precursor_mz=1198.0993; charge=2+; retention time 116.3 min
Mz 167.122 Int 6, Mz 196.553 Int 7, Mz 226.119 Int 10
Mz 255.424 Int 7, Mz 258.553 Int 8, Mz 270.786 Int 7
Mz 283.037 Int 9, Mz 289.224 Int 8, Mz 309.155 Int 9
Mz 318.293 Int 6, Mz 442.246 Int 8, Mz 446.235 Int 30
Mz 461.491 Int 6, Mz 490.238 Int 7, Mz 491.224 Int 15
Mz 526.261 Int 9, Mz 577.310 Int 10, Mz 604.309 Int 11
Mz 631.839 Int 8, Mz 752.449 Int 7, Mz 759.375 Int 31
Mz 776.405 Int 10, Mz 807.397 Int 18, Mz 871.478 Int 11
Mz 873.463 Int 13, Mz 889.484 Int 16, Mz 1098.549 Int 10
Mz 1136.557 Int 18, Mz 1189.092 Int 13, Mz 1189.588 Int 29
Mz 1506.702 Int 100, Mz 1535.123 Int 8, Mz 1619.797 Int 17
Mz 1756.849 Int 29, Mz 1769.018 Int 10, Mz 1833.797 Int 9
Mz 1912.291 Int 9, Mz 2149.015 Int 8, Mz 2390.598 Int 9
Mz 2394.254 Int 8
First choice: QAPQTIHLPTGDTLDVFDAAER
Confidence: 90%
Mods: none
Monoisotopic mass: 2394.1816 Da
Mass error: +1.0 ppm
Bonds covered: 8 of 21
Protein: Cytoplasmic aconitate hydratase (ACO1, A0A671UBX0)
Position in protein: 757-778
Taxon: Sparus aurata
Stretches of unproven order: Q1-A2, P3-T5, P9-D12, T13-D15, V16-D18, A19-R22
Peak assignments: 226.119 (int PQ), 446.235 (y4), 526.261 (b5), 577.310 (int PQTIH), 759.375 (b7-NH3), 776.405 (b7), 807.397 (y7), 871.478 (b8-H2O), 889.484 (b8), 1098.549 (y20++), 1136.557 (y10), 1189.092 (precursor-H2O++), 1189.588 (precursor-NH3++), 1506.702 (y14), 1619.797 (y15), 1756.849 (y16)

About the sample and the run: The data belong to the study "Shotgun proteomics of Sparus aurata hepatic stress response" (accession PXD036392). Organism of origin: Sparus aurata. The protease here was trypsin. Acquisition was done on Q Exactive.